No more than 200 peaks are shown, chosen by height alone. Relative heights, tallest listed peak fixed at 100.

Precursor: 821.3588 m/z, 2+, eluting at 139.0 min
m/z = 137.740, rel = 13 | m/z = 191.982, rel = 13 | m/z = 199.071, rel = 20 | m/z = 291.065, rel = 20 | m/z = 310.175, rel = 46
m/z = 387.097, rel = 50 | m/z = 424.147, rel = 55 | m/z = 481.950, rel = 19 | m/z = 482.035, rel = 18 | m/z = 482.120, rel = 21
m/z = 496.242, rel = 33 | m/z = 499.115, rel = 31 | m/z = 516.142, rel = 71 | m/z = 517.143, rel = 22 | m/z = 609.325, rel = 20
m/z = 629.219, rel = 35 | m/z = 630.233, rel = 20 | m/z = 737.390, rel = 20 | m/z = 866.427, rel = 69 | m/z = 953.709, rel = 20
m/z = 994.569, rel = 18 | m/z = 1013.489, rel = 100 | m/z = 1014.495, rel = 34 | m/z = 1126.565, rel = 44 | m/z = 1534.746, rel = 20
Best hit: [Gln->pyro-Glu]-QNC[Carboxymethyl]ELFEQLGEYK (confidence 99%)
Monoisotopic mass: 1640.7028 Da
Intensity explained: 71%
Protein: Albumin (ALB, P02768)
Species: Homo sapiens
Observed mass: 1640.703 Da
Stretches of unproven order: Q1-C3, G10-E11, Y12-K13
Peak labels: 310.175: y2, 496.242: y4, 609.325: y5, 737.390: y6, 866.427: y7, 1013.489: y8, 1126.565: y9, 387.097: b3, 516.142: b4, 629.219: b5, 499.115: b4-NH3, 291.065: int C[Carboxymethyl]E, 517.143: b4 isotope, 1014.495: y8 isotope

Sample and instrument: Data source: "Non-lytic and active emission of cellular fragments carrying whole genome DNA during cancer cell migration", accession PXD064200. Sample source (organism): Mus musculus. EV proteins from 200 ml conditioned medium; 20 µg in-gel stacking, DTT reduction, alkylation, trypsin; C18 nanoLC 3 h gradient; Orbitrap Fusion DDA, MS1 120k, HCD 15k, top speed. enzyme=trypsin. Spectrometer: Orbitrap Fusion.